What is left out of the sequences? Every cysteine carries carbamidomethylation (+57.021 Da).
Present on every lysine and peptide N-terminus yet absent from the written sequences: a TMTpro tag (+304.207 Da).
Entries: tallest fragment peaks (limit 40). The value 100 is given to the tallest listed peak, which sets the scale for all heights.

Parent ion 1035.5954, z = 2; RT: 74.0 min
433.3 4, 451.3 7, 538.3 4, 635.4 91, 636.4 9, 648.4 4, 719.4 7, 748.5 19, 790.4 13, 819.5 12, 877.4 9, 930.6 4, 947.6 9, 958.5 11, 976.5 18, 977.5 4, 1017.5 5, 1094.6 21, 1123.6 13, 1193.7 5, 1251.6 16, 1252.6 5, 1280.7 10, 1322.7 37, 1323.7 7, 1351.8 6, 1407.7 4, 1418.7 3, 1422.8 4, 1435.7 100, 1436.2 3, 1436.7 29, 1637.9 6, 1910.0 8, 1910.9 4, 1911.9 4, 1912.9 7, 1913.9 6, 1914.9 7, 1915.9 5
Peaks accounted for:
451.3,y1 +K
538.3,y2 +S
635.4,y3 +P
748.5,y4 +L
819.5,y5 +A
947.6,y6 +Q
1094.6,y7 +F
1193.7,y8 +V
1280.7,y9 +S
1351.8,y10 +A
1422.8,y11 +A
1637.9,y13 +SQ
648.4,b3 +QSQ
719.4,b4 +A
790.4,b5 +A
877.4,b6 +S
976.5,b7 +V
1123.6,b8 +F
1251.6,b9 +Q
1322.7,b10 +A
1435.7,b11 +L
930.6,y6-17
958.5,b7-18
1418.7,b11-17
1407.7,a11
636.4,y3+i
977.5,b7+i
1252.6,b9+i
1323.7,b10+i
Matches:
1. QSQAASVFQALPSK: confident
Theoretical neutral mass: 2069.1766 Da
Share of listed intensity explained: 85%
Bonds covered: 12 of 13
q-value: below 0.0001
Organism: Streptomyces formicae
Measured neutral mass: 2069.176 Da
Order not shown by the fragments: S2-Q3

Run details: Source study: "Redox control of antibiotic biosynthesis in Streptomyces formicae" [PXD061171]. The sample under study is from Streptomyces formicae. Conditions of this sample: material: whole-cell biomass; medium: SFM agar; time: 5 days growth. Proteins were proteolysed with trypsin. Mass spectrometer Orbitrap Eclipse, fragmentation CID. Fragments were measured at unit resolution, so match them within 0.5 m/z.